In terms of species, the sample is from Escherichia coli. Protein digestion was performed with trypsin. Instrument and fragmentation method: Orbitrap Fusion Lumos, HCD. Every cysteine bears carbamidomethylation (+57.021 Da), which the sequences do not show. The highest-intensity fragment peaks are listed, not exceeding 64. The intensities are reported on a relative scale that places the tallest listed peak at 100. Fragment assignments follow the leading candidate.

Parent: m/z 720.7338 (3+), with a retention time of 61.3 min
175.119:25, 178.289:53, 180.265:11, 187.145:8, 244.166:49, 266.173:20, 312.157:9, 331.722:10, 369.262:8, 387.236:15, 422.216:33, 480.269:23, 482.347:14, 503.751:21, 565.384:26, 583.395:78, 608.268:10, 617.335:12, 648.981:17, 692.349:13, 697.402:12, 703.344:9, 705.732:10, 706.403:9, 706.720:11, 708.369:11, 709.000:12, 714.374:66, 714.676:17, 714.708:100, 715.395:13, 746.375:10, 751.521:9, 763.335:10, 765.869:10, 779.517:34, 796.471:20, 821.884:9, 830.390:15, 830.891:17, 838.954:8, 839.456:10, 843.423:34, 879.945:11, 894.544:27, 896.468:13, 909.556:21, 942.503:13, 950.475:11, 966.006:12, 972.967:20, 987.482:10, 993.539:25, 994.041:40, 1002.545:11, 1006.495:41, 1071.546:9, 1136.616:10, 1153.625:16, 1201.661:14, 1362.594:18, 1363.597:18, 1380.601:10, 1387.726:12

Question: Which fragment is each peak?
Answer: 175.119 y1; 266.173 y4++; 387.236 y6++; 480.269 y8++; 838.954 y14++; 896.468 y15++; 369.262 b3; 697.402 b6; 796.471 b7; 909.556 b8; 1201.661 b10; 1387.726 b12; 993.539 b17++; 942.503 y8-NH3; 1071.546 y9-NH3; 966.006 y16-NH3++; 839.456 y14++ iso1; 994.041 b17++ iso1

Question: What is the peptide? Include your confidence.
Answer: VLRDNVVIYEGELESLRR
Probability correct: 0.99

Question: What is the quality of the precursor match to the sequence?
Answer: theoretical_mz=720.7306; error=+4.5 ppm.